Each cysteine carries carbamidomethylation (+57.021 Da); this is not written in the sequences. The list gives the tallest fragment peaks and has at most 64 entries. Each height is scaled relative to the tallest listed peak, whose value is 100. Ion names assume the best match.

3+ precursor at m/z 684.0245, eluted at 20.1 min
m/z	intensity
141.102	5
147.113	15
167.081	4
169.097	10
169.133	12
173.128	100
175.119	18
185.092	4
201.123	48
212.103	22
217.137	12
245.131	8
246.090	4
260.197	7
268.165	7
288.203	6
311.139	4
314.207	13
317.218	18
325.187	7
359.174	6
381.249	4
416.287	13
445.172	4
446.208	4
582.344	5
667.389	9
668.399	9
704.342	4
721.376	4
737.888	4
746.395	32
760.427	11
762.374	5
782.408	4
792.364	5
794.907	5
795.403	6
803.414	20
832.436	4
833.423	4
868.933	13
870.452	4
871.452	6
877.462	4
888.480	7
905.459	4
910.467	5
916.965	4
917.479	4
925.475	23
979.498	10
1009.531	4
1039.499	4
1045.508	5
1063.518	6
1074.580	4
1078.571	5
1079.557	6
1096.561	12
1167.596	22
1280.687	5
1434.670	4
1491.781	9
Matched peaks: 147.113 (y1), 173.128 (a2), 201.123 (b2), 212.103 (internal NP), 217.137 (internal LM-CO), 245.131 (internal LM), 246.090 (internal MN), 260.197 (y2), 314.207 (b3), 317.218 (y3), 325.187 (internal PNI), 359.174 (internal LMN), 416.287 (y4), 746.395 (y14++), 782.408 (y7), 794.907 (y15-NH3++), 795.403 (y15-NH3++ isotope), 803.414 (y15++), 868.933 (y16++), 910.467 (y8), 916.965 (y17-NH3++), 925.475 (y17++), 1009.531 (y9), 1096.561 (y10), 1167.596 (y11), 1280.687 (y12), 1491.781 (y14)
Sequences that fit:
1. TVLMNPNIASVQTNEVGLK and a sodium ion in place of a proton (+21.982 Da), position not fixed by the fragments | 0.90
Source protein: Carbamoyl-phosphate synthase [ammonia], mitochondrial (Cps1, Q8C196)
Measured neutral mass: 2049.052 Da

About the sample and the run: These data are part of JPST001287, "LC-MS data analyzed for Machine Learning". Sample origin: Mus musculus. Protein digestion was performed with trypsin. Data acquired on Q Exactive.